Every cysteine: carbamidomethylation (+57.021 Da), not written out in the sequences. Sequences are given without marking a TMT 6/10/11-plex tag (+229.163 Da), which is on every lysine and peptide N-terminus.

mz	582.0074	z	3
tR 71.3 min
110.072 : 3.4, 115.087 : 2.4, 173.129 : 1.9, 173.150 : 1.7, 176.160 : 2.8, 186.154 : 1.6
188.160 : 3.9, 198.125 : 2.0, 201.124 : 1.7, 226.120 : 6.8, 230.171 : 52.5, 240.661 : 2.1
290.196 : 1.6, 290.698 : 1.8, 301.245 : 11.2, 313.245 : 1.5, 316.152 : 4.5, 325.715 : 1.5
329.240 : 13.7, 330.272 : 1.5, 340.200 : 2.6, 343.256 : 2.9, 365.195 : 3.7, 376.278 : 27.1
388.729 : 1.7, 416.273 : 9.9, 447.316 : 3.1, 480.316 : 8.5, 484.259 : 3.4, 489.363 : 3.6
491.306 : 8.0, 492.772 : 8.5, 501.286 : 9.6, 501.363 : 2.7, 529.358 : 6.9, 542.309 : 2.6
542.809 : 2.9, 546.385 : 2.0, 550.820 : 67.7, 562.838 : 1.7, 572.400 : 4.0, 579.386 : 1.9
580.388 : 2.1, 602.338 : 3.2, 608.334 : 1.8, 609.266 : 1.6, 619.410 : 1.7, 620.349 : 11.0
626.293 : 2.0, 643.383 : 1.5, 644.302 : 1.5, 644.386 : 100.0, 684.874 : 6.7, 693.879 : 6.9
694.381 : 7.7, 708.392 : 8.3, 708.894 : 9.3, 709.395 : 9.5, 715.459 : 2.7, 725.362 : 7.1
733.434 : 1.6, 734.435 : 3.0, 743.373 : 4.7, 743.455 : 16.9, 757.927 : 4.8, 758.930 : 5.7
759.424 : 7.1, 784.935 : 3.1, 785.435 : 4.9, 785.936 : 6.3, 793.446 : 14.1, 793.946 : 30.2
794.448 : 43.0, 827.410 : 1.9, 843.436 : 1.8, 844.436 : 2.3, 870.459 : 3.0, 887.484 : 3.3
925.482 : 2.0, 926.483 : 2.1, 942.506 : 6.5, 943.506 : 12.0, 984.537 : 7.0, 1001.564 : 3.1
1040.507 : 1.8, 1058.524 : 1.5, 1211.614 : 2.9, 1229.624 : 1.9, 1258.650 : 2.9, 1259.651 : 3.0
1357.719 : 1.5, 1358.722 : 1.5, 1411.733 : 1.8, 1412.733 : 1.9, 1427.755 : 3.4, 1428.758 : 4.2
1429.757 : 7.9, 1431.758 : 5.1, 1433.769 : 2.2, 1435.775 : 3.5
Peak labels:
  173.129 int SL-CO
  198.125 int PQ-CO
  201.124 int SL
  226.120 int PQ
  230.171 whole tag
  301.245 a1
  316.152 int SLD
  329.240 b1
  376.278 y1
  388.729 y4^2
  416.273 b2
  491.306 y2
  492.772 y6-NH3^2
  501.286 y6^2
  501.363 a3
  529.358 b3
  542.309 y7-NH3^2
  542.809 y7-NH3^2 iso1
  550.820 y7^2
  562.838 b8^2
  602.338 y3-H2O
  608.334 y8^2
  620.349 y3
  626.293 int PQRED
  644.386 b4
  684.874 b10^2
  708.392 y10^2
  708.894 y10^2 iso1
  709.395 y10^2 iso2
  715.459 a5
  743.455 b5
  759.424 y4-NH3
  887.484 y5-NH3
  984.537 y6-NH3
  1001.564 y6
Match: VSLDVPQREDK, very high, 99%
Formula: C70[13C]8H132N18[15N]2O24
Calculated mass: 1742.9932 Da
Precursor error: +4.1 ppm
Intensity explained: 60%
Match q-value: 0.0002
From protein: Peptide chain release factor 2 (prfB, B8FYY9)
Location: 21-31
Observed mass: 1743.000 Da

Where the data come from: The sample was obtained from Desulfitobacterium hafniense DCB-2. Experimental condition: strain: DCB-2; material: cells; extract: OFF-Gel peptide fraction; fraction: 02. The proteins had been digested by trypsin. MS/MS on Orbitrap Fusion Lumos, fragmentation by HCD.